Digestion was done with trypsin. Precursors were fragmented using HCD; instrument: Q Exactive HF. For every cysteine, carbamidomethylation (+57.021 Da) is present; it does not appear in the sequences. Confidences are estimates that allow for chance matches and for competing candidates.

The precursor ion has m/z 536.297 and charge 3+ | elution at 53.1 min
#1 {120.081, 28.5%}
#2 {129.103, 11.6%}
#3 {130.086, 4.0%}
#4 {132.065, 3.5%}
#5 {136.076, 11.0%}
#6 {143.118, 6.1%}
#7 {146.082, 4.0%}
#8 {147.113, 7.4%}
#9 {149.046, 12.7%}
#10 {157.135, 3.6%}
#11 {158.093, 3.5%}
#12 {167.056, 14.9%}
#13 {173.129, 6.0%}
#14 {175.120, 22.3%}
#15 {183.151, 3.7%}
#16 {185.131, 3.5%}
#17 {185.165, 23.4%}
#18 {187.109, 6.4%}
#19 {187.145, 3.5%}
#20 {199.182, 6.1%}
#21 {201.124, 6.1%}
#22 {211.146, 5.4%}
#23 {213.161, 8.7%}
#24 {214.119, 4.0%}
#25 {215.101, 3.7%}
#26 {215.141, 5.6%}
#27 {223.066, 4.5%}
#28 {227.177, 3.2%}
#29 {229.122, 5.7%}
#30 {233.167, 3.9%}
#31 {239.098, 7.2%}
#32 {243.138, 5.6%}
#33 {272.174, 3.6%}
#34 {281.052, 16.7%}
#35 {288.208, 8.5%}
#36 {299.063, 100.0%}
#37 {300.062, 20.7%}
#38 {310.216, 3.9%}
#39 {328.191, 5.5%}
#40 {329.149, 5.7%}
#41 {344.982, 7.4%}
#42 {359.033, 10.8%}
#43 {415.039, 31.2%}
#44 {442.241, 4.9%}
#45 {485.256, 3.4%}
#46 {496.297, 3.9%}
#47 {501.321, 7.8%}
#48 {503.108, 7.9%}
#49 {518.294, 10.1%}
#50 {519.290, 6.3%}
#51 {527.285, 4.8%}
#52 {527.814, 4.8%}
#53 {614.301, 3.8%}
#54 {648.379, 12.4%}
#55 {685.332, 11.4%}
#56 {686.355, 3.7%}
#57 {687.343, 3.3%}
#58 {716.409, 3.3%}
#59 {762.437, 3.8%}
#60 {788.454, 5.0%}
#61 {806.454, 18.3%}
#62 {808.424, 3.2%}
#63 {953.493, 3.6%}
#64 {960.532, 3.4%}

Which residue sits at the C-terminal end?
The residue is arginine (R).

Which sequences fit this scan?
VLDVNLM[+15.9949]GTFNVIR
Posterior probability: 99%
Close rivals: -

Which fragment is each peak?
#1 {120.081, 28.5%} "Imm-F"
#2 {129.103, 11.6%} "none"
#3 {130.086, 4.0%} "none"
#4 {132.065, 3.5%} "none"
#5 {136.076, 11.0%} "none"
#6 {143.118, 6.1%} "none"
#7 {146.082, 4.0%} "none"
#8 {147.113, 7.4%} "none"
#9 {149.046, 12.7%} "none"
#10 {157.135, 3.6%} "none"
#11 {158.093, 3.5%} "y1-17"
#12 {167.056, 14.9%} "none"
#13 {173.129, 6.0%} "none"
#14 {175.120, 22.3%} "y1"
#15 {183.151, 3.7%} "none"
#16 {185.131, 3.5%} "none"
#17 {185.165, 23.4%} "a2"
#18 {187.109, 6.4%} "none"
#19 {187.145, 3.5%} "none"
#20 {199.182, 6.1%} "none"
#21 {201.124, 6.1%} "none"
#22 {211.146, 5.4%} "none"
#23 {213.161, 8.7%} "b2"
#24 {214.119, 4.0%} "none"
#25 {215.101, 3.7%} "none"
#26 {215.141, 5.6%} "none"
#27 {223.066, 4.5%} "none"
#28 {227.177, 3.2%} "none"
#29 {229.122, 5.7%} "none"
#30 {233.167, 3.9%} "none"
#31 {239.098, 7.2%} "none"
#32 {243.138, 5.6%} "none"
#33 {272.174, 3.6%} "none"
#34 {281.052, 16.7%} "none"
#35 {288.208, 8.5%} "y2"
#36 {299.063, 100.0%} "none"
#37 {300.062, 20.7%} "none"
#38 {310.216, 3.9%} "none"
#39 {328.191, 5.5%} "b3"
#40 {329.149, 5.7%} "internal DVN"
#41 {344.982, 7.4%} "none"
#42 {359.033, 10.8%} "none"
#43 {415.039, 31.2%} "none"
#44 {442.241, 4.9%} "none"
#45 {485.256, 3.4%} "none"
#46 {496.297, 3.9%} "none"
#47 {501.321, 7.8%} "y4"
#48 {503.108, 7.9%} "none"
#49 {518.294, 10.1%} "none"
#50 {519.290, 6.3%} "none"
#51 {527.285, 4.8%} "none"
#52 {527.814, 4.8%} "none"
#53 {614.301, 3.8%} "none"
#54 {648.379, 12.4%} "y5"
#55 {685.332, 11.4%} "none"
#56 {686.355, 3.7%} "none"
#57 {687.343, 3.3%} "none"
#58 {716.409, 3.3%} "none"
#59 {762.437, 3.8%} "none"
#60 {788.454, 5.0%} "y7-18"
#61 {806.454, 18.3%} "y7"
#62 {808.424, 3.2%} "none"
#63 {953.493, 3.6%} "y8"
#64 {960.532, 3.4%} "none"

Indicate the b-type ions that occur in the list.
b2 and b3.

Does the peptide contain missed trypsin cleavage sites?
Zero missed sites.